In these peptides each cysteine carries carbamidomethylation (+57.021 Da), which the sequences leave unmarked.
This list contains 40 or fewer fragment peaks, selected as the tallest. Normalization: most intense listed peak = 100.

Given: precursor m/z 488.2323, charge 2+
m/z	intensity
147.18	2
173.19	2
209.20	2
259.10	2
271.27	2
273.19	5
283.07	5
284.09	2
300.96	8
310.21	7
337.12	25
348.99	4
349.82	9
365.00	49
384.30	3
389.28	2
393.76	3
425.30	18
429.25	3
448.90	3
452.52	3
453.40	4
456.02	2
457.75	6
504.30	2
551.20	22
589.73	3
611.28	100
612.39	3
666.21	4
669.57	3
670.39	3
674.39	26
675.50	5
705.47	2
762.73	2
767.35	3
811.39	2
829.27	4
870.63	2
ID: (pyro)-QPGVWDYK (99%)
PTMs: cyclisation to pyroglutamate on the N-terminus
Molecular formula: C47H62N10O13
Cleavages seen: 5 of 7
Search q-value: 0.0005
Source protein: Putative penicillin-binding protein PbpX (pbpX, O31773)
Location: 211-218
Order taken from the database: Q1-P2, G3-V4
Fragment ions: b2 at 209.20; y2 at 310.21; a4 at 337.12; b4 at 365.00; y6^2 at 384.30; y3 at 425.30; b5 at 551.20; y4 at 611.28; y4 iso1 at 612.39; b6 at 666.21; y6 at 767.35; b7-H2O at 811.39; b7 at 829.27

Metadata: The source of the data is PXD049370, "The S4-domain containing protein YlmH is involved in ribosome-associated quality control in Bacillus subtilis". The sample is from Bacillus subtilis subsp. subtilis str. 168. Conditions of this sample: strain: 168; material: cells; medium: LB; extract: anti-FLAG affinity pull-down, in-gel tryptic digest. The digest was prepared with trypsin. MS instrument: Q Exactive Plus. Low-resolution MS/MS; allow 0.5 m/z on fragment masses.